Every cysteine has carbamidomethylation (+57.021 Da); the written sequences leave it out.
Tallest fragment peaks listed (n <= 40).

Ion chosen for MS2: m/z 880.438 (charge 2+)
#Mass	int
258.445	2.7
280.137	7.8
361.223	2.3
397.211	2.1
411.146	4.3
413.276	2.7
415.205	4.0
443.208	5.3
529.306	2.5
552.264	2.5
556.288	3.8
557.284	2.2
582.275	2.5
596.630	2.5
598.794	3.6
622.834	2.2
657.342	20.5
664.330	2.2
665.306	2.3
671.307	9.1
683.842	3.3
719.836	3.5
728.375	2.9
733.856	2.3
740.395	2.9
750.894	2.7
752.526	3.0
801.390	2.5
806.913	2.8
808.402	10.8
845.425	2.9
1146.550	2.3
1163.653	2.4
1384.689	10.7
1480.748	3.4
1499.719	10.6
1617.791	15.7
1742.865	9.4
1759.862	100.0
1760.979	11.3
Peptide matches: {"AAHYLDFERPIADLE": "high, 99%"}
Molecular formula: C80H118N20O25 | Matched intensity: 68% | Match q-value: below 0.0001 | Protein's organism: Caulobacter vibrioides | Precursor neutral mass: 1758.861 Da | Peptide ends: one end was not made by the enzyme
Peaks accounted for: [(1759.86, "prec+"), (657.34, "y6+"), (1617.79, "y13+"), (1384.69, "b12+"), (1499.72, "b13+"), (671.31, "b6+"), (280.14, "b3+"), (443.21, "b4+"), (415.21, "a4+"), (556.29, "b5+"), (1480.75, "y12+"), (683.84, "b12-H2O++"), (806.91, "b14++"), (552.26, "b9++")]

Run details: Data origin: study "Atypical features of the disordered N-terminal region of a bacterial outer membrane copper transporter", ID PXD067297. The biological material was derived from Caulobacter vibrioides NA1000. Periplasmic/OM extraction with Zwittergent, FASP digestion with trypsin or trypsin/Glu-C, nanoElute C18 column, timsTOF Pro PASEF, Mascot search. Experimental condition: strain: NA1000; medium: PYE. Protein cleavage by trypsin. Instrument | timsTOF Pro.